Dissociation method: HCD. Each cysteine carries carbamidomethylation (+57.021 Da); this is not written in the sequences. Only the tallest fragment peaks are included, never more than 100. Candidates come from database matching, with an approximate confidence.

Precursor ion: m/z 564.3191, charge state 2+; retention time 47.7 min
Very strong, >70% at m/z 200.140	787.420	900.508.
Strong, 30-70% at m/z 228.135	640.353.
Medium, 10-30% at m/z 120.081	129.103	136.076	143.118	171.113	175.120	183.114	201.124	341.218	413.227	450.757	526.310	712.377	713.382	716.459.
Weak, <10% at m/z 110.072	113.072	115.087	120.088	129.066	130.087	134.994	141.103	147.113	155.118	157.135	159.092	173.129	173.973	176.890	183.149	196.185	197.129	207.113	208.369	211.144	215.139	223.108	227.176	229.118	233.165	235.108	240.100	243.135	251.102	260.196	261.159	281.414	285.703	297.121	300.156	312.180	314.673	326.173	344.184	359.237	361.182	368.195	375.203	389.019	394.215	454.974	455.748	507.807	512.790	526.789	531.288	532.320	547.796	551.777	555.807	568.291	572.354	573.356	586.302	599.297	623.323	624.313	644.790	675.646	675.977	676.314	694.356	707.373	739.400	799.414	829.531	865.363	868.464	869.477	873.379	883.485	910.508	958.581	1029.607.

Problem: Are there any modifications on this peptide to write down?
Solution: Nope.

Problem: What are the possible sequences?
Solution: NILFNLTHR (near certain, 99%)

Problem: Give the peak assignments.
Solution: imm. H 110.07 | imm. F 120.08 | y(1) 175.12 | int(LT-H2O) 197.13 | a(2) 200.14 | int(LT) 215.14 | int(IL) 227.18 | b(2) 228.14 | int(LF-CO) 233.17 | int(LF) 261.16 | y(2) 312.18 | b(3) 341.22 | int(LFN) 375.20 | y(6)++ 394.22 | y(3) 413.23 | y(7)++ 450.76 | y(4) 526.31 | precursor-NH3++ 555.81 | y(5)-NH3 623.32 | y(5) 640.35 | y(6) 787.42 | y(7)-NH3 883.49 | y(7) 900.51

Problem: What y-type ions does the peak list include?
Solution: y1, y2, y3, y4, y5, y6 and y7.